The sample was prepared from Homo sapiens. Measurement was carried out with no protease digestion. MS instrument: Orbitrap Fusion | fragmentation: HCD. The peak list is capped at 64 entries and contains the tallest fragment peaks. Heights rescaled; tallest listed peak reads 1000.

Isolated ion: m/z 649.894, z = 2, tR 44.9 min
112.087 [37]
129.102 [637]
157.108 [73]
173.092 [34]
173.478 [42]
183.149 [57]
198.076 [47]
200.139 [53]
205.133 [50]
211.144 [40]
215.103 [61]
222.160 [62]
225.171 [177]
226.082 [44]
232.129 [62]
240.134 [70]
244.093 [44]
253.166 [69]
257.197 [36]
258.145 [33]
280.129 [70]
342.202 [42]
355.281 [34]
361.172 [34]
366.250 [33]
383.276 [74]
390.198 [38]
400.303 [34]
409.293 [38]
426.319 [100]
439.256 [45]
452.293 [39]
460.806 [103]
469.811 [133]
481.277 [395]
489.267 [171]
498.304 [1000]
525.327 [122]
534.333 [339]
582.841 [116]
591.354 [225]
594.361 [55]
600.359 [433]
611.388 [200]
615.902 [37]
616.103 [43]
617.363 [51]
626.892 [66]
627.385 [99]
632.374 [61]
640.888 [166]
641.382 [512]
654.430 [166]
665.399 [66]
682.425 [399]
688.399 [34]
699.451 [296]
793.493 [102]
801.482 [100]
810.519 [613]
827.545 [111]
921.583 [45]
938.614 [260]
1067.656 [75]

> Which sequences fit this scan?
RLLDIAKKENV [high]

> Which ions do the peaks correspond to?
232.13 -> y2, 361.17 -> y3, 489.27 -> y4, 617.36 -> y5, 688.40 -> y6, 801.48 -> y7, 383.28 -> b3, 498.30 -> b4, 611.39 -> b5, 682.43 -> b6, 810.52 -> b7, 938.61 -> b8, 469.81 -> b8^2, 1067.66 -> b9, 534.33 -> b9^2, 591.35 -> b10^2, 215.10 -> y2-17, 253.17 -> b2-17, 366.25 -> b3-17, 481.28 -> b4-17, 594.36 -> b5-17, 665.40 -> b6-17, 793.49 -> b7-17, 921.58 -> b8-17, 460.81 -> b8-18^2, 525.33 -> b9-18^2, 582.84 -> b10-17^2, 355.28 -> a3, 654.43 -> a6, 640.89 -> parent-18^2, 641.38 -> parent-17^2, 200.14 -> int(AK), 226.08 -> int(EN-18), 240.13 -> int(KE-18), 244.09 -> int(EN), 257.20 -> int(KK), 258.15 -> int(KE), 342.20 -> int(LLD), 112.09 -> imm(R-17)